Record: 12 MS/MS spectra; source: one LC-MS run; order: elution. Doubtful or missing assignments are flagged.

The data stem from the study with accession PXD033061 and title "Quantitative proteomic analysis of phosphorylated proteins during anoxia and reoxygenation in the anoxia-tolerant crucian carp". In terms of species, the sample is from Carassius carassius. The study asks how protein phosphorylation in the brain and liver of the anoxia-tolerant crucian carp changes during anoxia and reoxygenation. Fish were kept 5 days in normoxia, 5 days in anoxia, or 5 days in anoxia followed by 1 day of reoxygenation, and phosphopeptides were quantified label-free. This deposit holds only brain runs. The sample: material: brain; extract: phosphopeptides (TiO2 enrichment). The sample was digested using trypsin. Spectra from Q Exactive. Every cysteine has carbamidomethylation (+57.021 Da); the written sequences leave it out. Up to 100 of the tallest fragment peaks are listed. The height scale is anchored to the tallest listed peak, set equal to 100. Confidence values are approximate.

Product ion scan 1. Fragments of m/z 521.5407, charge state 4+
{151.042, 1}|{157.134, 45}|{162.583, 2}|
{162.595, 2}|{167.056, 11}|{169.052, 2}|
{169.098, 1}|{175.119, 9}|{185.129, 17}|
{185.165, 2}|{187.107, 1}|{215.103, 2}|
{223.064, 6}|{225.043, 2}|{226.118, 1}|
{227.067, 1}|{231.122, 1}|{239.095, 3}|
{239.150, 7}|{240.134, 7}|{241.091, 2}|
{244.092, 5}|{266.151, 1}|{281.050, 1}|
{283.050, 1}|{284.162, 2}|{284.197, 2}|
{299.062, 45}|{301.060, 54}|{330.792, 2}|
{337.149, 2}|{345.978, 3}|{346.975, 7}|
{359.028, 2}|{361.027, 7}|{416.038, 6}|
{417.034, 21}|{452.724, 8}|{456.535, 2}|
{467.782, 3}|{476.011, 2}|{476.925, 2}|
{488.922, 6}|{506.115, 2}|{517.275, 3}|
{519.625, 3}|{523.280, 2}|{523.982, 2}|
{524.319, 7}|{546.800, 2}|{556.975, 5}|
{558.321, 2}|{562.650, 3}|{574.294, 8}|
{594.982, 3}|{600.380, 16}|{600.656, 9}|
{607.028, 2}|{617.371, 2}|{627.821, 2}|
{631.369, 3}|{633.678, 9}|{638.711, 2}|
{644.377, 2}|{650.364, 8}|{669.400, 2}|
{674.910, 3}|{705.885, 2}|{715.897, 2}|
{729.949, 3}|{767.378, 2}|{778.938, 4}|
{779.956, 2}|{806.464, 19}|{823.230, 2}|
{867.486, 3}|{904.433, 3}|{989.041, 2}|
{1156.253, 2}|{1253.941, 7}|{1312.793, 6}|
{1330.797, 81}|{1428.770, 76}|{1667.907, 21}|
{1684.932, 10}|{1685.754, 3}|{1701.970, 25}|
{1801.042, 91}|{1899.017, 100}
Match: ALVDQKPSVIKHS[+79.9663]PTVKR (prob. 99%)
Peak labels: 1899.017 = y_16 | 1801.042 = y_16-H3PO4 | 1330.797 = y_12-H3PO4 | 1428.770 = y_12 | 157.134 = a_2 | 1701.970 = y_15-H3PO4 | 1667.907 = y_14-NH3 | 806.464 = y_7-H3PO4 | 185.129 = b_2 | 600.380 = y_5 | 1684.932 = y_14 | 633.678 = y_16 3+ | 600.656 = y_15 3+ | 175.119 = y_1 | 452.724 = y_7 2+ | 650.364 = b_12-NH3 2+ | 524.319 = y_9-H3PO4 2+ | 244.092 = internal DQ | 778.938 = y_13 2+ | 517.275 = prec-NH3 4+ | 519.625 = y_13 3+ | 467.782 = y_8-H3PO4 2+ | 729.949 = y_13-H3PO4 2+ | 904.433 = y_7 | 284.162 = internal PSV | 705.885 = y_12-H2O 2+ | 617.371 = y_11-H3PO4 2+ | 669.400 = y_6-H3PO4 | 767.378 = y_6 | 476.925 = y_12 3+ | 215.103 = internal VD | 284.197 = b_3 | 266.151 = internal PSV-H2O | 187.107 = internal SV | 169.098 = internal SV-H2O

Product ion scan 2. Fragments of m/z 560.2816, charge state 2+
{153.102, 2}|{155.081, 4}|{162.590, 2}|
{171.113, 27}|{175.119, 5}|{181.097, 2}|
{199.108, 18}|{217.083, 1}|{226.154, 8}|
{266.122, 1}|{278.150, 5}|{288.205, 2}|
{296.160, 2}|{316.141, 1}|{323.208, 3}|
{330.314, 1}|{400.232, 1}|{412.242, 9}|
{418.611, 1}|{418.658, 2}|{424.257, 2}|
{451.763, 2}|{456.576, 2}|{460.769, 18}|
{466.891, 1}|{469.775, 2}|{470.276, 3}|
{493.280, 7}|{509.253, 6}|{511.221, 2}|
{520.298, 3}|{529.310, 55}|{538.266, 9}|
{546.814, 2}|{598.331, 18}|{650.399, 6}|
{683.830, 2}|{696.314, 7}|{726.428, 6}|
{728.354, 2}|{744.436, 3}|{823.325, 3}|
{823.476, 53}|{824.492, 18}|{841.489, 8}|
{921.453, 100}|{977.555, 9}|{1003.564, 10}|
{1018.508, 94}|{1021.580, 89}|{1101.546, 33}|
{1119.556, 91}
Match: TPPKS[+79.9663]PGSLR (prob. 99%)
Peak labels: 921.453 = y_8 | 1018.508 = y_9 | 1119.556 = prec | 529.310 = y_5 | 823.476 = y_8-H3PO4 | 171.113 = a_2 | 460.769 = y_9-H3PO4 2+ | 598.331 = y_6-H3PO4 | 199.108 = b_2 | 412.242 = y_8-H3PO4 2+ | 226.154 = internal PK | 493.280 = b_5-H3PO4 | 696.314 = y_6 | 726.428 = y_7-H3PO4 | 278.150 = b_3-H2O | 175.119 = y_1 | 155.081 = internal PG | 323.208 = internal PPK | 424.257 = b_4 | 288.205 = y_2 | 181.097 = b_2-H2O | 296.160 = b_3

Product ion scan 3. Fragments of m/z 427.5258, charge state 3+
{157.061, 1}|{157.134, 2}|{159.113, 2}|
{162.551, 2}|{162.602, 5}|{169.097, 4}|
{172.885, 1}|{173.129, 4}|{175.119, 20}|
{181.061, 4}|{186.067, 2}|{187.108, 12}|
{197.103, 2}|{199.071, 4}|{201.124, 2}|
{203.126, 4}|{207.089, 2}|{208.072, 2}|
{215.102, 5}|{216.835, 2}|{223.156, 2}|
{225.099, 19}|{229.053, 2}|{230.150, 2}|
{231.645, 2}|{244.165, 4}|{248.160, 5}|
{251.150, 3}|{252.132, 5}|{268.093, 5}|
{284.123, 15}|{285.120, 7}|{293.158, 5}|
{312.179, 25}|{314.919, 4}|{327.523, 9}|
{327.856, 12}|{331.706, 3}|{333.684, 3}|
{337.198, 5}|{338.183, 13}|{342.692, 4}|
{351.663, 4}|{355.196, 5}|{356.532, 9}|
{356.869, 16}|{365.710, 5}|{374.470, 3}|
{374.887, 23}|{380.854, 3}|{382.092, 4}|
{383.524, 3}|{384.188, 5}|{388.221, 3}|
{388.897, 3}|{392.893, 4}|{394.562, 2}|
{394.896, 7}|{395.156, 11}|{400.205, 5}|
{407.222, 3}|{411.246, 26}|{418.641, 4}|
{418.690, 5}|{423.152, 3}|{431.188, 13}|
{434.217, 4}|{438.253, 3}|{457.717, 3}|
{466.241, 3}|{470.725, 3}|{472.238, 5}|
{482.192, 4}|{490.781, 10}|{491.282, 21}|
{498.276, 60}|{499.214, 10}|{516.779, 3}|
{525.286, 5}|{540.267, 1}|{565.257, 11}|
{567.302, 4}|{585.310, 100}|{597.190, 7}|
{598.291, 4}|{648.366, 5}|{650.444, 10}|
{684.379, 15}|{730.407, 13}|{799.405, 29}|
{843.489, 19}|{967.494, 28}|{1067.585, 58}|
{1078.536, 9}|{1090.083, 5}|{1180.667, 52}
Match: SQS[+79.9663]VDVSSVHR (prob. 90%); else S[+79.9663]QSVDVSSVHR (prob. 5%)
Localization is not certain.
Peak labels (top candidate): 585.310 = y_5 | 498.276 = y_4 | 799.405 = y_7 | 967.494 = y_9-H3PO4 | 411.246 = y_3 | 312.179 = y_2 | 175.119 = y_1 | 684.379 = y_6 | 499.214 = b_5-H3PO4 | 285.120 = b_3-H3PO4 | 597.190 = b_5 | 400.205 = y_7 2+ | 293.158 = y_5 2+ | 384.188 = b_4-H3PO4 | 567.302 = y_5-H2O | 342.692 = y_6 2+ | 199.071 = b_2-NH3 | 598.291 = b_6-H3PO4 | 333.684 = y_6-H2O 2+

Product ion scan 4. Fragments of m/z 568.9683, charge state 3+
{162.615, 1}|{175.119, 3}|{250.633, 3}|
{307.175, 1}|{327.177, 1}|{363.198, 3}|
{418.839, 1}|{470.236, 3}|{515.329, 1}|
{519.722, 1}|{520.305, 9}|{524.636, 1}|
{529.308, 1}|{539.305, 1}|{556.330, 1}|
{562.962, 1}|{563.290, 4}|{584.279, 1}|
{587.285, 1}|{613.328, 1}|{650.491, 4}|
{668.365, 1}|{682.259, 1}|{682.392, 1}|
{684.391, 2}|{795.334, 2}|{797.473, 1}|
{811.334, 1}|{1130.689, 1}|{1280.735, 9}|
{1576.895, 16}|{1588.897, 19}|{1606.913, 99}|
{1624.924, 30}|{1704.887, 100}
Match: RST[+79.9663]QEILLQAGRPR (prob. 75%); else RS[+79.9663]TQEILLQAGRPR (prob. 15%)
Localization is not certain.
Peak labels (top candidate): 1704.887 = prec | 1280.735 = y_11 | 563.290 = prec-NH3 3+ | 175.119 = y_1 | 795.334 = b_6 | 684.391 = y_6 | 682.392 = y_12-H3PO4 2+ | 682.259 = b_5 | 562.962 = prec-H2O 3+ | 584.279 = b_5-H3PO4 | 327.177 = b_3-H3PO4 | 797.473 = y_7 | 539.305 = y_5-NH3 | 556.330 = y_5

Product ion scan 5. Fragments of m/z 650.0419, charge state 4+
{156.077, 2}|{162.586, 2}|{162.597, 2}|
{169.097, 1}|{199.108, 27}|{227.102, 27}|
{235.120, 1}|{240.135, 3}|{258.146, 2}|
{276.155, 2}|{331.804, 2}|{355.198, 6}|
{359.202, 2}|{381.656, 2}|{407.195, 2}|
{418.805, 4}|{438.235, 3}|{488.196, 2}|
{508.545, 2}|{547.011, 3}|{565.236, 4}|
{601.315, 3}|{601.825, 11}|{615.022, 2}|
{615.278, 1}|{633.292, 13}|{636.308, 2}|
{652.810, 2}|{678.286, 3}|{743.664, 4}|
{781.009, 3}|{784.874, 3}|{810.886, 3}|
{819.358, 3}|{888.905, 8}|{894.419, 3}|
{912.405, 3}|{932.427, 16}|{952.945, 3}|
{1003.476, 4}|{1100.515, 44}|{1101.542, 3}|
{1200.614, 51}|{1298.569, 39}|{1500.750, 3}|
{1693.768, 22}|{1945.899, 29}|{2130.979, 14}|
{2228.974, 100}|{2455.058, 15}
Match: AAPEPEKT[+79.9663]PETEHPAGELPEMEK (prob. 90%); else AAPEPEKTPET[+79.9663]EHPAGELPEMEK (prob. 5%)
Localization is not certain.
Peak labels (top candidate): 2228.974 = y_19 | 227.102 = internal PE | 199.108 = internal PE-CO | 1693.768 = y_15 | 2455.058 = y_21 | 2130.979 = y_19-H3PO4 | 633.292 = y_5 | 888.905 = y_16-H3PO4 2+ | 355.198 = internal PEK | 1003.476 = y_9 | 743.664 = y_19 3+ | 952.945 = y_17-H3PO4 2+ | 240.135 = b_3 | 407.195 = y_3 | 276.155 = y_2 | 258.146 = y_2-H2O | 235.120 = internal HP | 169.097 = internal AP | 615.278 = y_5-H2O

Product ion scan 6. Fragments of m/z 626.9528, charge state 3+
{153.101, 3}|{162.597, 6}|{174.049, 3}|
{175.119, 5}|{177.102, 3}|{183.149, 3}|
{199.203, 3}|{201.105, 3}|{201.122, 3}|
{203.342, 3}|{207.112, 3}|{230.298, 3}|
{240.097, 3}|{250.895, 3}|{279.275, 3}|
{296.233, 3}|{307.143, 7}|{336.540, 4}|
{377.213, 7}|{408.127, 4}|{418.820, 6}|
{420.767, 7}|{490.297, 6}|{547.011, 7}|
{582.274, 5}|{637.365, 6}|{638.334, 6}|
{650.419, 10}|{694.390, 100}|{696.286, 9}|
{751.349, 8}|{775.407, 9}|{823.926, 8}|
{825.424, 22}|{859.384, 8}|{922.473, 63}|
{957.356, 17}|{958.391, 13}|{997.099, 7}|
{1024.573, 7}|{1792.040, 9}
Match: S[+79.9663]KSQSSGTNPMGFITTR (prob. 30%); else SKS[+79.9663]QSSGTNPMGFITTR (prob. 25%); else SKSQS[+79.9663]SGTNPMGFITTR (prob. 20%); else SKSQSS[+79.9663]GTNPMGFITTR (prob. 15%)
Localization is not certain.
Peak labels (top candidate): 694.390 = y_6 | 922.473 = y_8 | 825.424 = y_7 | 957.356 = b_9 | 859.384 = b_9-H3PO4 | 377.213 = y_3 | 637.365 = y_5 | 490.297 = y_4 | 175.119 = y_1 | 207.112 = b_4-H3PO4 2+

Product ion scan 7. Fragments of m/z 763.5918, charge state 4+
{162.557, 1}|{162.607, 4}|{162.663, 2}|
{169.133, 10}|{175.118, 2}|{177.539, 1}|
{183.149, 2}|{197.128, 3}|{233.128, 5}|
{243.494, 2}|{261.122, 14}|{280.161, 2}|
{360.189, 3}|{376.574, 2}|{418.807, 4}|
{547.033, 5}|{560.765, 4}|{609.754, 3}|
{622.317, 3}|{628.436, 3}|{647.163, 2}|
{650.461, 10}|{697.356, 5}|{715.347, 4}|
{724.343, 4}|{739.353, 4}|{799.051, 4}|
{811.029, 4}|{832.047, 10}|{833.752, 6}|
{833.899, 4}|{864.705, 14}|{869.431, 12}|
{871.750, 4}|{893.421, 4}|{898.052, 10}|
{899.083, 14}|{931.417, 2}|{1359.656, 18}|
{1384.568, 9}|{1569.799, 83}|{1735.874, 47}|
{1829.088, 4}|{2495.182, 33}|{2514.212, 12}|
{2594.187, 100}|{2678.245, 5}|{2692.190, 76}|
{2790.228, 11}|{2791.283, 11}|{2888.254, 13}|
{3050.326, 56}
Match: YPVTYCPRT[+79.9663]PS[+79.9663]PLPTVCQRPSMQR (prob. 50%); else YPVT[+79.9663]YCPRTPS[+79.9663]PLPTVCQRPSMQR (prob. 30%); else YPVTY[+79.9663]CPRTPS[+79.9663]PLPTVCQRPSMQR (prob. 10%)
Localization is not certain.
Peak labels (top candidate): 2594.187 = y_21-H3PO4 | 1569.799 = y_13 | 2692.190 = y_21 | 1735.874 = y_15-H3PO4 | 1359.656 = y_11 | 261.122 = b_2 | 2888.254 = y_23 | 898.052 = y_21 3+ | 169.133 = internal PV-CO | 1384.568 = b_11-H3PO4 | 233.128 = a_2 | 560.765 = b_9-H3PO4 2+ | 609.754 = b_9 2+ | 197.128 = internal PV | 360.189 = b_3 | 175.118 = y_1

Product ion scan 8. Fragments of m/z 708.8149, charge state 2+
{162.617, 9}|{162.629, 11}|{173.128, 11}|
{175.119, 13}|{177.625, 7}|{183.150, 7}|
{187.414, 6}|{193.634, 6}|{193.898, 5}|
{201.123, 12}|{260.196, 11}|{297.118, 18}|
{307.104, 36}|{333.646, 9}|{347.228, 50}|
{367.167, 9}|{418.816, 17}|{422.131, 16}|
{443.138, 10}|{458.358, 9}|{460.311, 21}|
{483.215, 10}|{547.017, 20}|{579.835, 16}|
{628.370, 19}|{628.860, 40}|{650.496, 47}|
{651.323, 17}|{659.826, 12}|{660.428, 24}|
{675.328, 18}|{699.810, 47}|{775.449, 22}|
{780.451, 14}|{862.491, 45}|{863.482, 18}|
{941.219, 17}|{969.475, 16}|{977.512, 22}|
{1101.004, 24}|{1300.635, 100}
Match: QGSS[+79.9663]DSDSILSLK (prob. 55%); else QGS[+79.9663]SDSDSILSLK (prob. 40%)
Localization is not certain.
Peak labels (top candidate): 347.228 = y_3 | 699.810 = prec-H2O 2+ | 862.491 = y_8 | 660.428 = y_6 | 977.512 = y_9 | 775.449 = y_7 | 460.311 = y_4 | 659.826 = prec-H3PO4 2+ | 260.196 = y_2

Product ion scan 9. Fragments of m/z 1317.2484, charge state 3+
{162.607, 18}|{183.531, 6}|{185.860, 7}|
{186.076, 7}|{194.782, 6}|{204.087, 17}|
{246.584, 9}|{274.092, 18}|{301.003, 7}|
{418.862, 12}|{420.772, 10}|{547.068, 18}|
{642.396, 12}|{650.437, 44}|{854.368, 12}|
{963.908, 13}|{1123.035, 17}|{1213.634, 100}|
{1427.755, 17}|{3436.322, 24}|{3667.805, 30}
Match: VNSLCTEDES[+79.9663]PHKQFS[+79.9663]TSSIDLTPLDMDSLPVAR (prob. 10%); else VNSLCTEDES[+79.9663]PHKQFSTSS[+79.9663]IDLTPLDMDSLPVAR (prob. 5%); else VNSLCTEDES[+79.9663]PHKQFSTS[+79.9663]SIDLTPLDMDSLPVAR (prob. 5%); else VNS[+79.9663]LCTEDES[+79.9663]PHKQFSTSSIDLTPLDMDSLPVAR (prob. 5%)
Localization is not certain.
Peak labels (top candidate): 1213.634 = y_11 | 1123.035 = y_20 2+ | 1427.755 = y_13 | 642.396 = y_6

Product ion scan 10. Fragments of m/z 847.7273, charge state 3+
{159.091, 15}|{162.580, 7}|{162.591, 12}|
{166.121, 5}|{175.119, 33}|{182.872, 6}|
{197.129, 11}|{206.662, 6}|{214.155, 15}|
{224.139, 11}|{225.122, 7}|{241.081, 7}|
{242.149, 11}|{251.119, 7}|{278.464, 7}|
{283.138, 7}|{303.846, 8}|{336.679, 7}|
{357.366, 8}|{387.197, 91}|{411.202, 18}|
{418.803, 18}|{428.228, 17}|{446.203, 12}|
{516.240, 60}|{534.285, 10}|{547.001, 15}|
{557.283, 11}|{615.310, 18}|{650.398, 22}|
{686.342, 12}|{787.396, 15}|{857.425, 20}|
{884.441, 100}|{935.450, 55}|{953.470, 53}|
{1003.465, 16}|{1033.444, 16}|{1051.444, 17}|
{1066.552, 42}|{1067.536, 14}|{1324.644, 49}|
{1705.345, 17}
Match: QLWFPANYVEEIS[+79.9663]PTAVEPDR (prob. 99%)
Peak labels: 884.441 = y_8 | 387.197 = y_3 | 516.240 = y_4 | 953.470 = y_9-H3PO4 | 1324.644 = y_12-H3PO4 | 1066.552 = y_10-H3PO4 | 175.119 = y_1 | 857.425 = b_7 | 615.310 = y_5 | 411.202 = b_3-NH3 | 428.228 = b_3 | 1051.444 = y_9 | 1003.465 = b_8-NH3 | 214.155 = a_2 | 159.091 = immonium W | 787.396 = y_7 | 446.203 = internal PANY | 686.342 = y_6 | 557.283 = b_4-H2O | 242.149 = b_2 | 224.139 = b_2-H2O | 225.122 = b_2-NH3 | 283.138 = internal PAN

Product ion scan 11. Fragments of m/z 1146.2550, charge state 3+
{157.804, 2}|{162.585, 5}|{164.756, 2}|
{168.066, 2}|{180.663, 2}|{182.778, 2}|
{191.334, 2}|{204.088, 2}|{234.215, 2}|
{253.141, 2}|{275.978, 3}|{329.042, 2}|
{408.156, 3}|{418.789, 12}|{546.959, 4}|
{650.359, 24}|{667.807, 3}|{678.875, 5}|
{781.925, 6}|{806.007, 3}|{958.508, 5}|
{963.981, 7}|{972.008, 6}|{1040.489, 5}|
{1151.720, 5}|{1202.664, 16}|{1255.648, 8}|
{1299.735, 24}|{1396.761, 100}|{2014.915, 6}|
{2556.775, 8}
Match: [-17.0265]-QTVS[+79.9663]PPIPHLHALLTSGNNPPPEIDVFELIK (prob. 50%)
Peak labels: 1396.761 = y_12 | 1299.735 = y_11 | 650.359 = y_11 2+ | 1202.664 = y_10 | 963.981 = b_18 2+ | 972.008 = b_19-H3PO4 2+ | 678.875 = b_13-H3PO4 2+

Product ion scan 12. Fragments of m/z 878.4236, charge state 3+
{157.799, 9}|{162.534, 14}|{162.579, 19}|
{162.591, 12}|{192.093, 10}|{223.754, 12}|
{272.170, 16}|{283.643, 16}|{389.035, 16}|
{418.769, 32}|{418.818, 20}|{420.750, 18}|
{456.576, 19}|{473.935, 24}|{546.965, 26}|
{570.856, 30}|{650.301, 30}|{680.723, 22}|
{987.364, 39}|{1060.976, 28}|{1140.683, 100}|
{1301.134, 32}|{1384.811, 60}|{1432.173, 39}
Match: RANSY[+79.9663]EDAMMPFPGATIISQLLK (prob. 35%); else RANS[+79.9663]YEDAMMPFPGATIISQLLK (prob. 25%)
Localization is not certain.
Peak labels (top candidate): 1140.683 = y_11 | 1384.811 = y_13 | 987.364 = b_8 | 570.856 = y_11 2+ | 162.591 = b_3-H2O 2+